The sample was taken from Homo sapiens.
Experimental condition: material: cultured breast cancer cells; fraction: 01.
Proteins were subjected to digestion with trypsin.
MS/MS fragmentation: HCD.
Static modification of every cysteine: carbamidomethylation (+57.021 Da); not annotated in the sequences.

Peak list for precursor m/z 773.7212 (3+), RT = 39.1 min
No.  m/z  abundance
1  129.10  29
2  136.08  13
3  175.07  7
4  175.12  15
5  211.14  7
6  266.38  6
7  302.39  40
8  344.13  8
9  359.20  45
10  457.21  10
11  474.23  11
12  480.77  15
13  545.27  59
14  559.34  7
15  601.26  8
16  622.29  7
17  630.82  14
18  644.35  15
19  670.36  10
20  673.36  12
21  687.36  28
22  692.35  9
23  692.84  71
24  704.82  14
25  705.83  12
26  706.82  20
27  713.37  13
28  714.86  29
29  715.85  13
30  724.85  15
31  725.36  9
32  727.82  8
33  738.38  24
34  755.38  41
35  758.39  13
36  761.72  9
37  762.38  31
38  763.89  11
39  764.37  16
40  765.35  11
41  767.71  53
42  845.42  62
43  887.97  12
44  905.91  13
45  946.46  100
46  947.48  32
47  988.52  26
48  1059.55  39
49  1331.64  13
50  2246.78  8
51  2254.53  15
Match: SSKKGTENGVNGTLTSNVADSPR
Certainty: firm, 99%
Modified residues: none
Matched intensity: 47%
Bond coverage: 11 of 22
Protein match: Translocating chain-associated membrane protein 1 (TRAM1, Q15629)
Organism: Homo sapiens
Precursor neutral mass: 2318.142 Da
Order taken from the database: K3-V10, N11-T13, S21-P22
Annotation: b(2) at 175.07 | y(1) at 175.12 | y(3) at 359.20 | y(4)-NH3 at 457.21 | y(4) at 474.23 | y(5) at 545.27 | b(13)²⁺ at 630.82 | y(6) at 644.35 | b(14)²⁺ at 687.36 | y(7) at 758.39 | parent-H2O³⁺ at 767.71 | y(8) at 845.42 | b(18)²⁺ at 887.97 | y(9) at 946.46 | b(10) at 988.52 | y(10) at 1059.55 | y(13) at 1331.64